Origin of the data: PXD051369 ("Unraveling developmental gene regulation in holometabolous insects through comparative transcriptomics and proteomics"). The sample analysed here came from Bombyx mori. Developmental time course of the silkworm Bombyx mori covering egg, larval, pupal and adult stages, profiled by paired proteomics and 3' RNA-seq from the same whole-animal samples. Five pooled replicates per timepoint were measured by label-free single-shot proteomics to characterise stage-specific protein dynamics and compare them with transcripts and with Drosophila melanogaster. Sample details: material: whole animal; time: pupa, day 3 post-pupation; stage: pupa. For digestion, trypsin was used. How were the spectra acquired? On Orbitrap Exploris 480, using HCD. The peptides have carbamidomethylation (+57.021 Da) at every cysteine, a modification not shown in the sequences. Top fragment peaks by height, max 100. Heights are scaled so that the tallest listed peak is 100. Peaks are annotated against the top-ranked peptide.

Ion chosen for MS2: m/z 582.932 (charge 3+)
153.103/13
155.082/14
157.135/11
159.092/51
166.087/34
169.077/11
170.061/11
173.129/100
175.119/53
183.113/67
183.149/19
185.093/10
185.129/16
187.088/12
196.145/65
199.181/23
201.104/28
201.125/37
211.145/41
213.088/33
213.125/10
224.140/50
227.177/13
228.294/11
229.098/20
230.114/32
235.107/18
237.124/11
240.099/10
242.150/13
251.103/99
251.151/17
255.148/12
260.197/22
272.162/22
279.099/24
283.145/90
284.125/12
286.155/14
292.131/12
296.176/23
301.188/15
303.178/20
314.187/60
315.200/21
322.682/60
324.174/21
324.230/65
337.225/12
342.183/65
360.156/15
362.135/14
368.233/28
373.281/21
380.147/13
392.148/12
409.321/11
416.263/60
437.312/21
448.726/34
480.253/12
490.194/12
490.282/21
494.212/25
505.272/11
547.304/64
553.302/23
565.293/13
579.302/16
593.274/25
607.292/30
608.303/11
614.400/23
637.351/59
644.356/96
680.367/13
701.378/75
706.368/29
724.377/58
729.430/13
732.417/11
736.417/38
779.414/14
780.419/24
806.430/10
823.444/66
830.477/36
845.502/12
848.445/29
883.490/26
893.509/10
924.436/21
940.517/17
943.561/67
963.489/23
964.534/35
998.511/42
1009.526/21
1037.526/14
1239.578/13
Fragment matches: 175.119 y1; 303.178 y2; 416.263 y3; 547.304 y4; 644.356 y5; 322.682 y5++; 701.378 y6; 848.445 y7; 1239.578 y10; 279.099 b2; 380.147 b3; 286.155 y2-NH3; 362.135 b3-H2O; 490.194 b4-H2O; 251.103 a2; 342.183 int(PML); 392.148 int(FED)
Candidate peptides:
  DYTQFEDFGPMLQR | 99%
Modified residues: none
Formula: C78H111N19O25S
Calculated mass: 1745.7719 Da
Matched intensity: 25%
Bonds covered: 10 of 13
From protein: Carboxypeptidase (101740973, A0A8R1WLE0)
Protein's organism: Bombyx mori
Residues whose order the peaks leave open: D1-Y2, F5-D7
Looks chimeric with: APDFVFFAPR [z=2] - 284.125 b3; 490.282 y4; 637.351 y5; 736.417 y6; 883.490 y7; 998.511 y8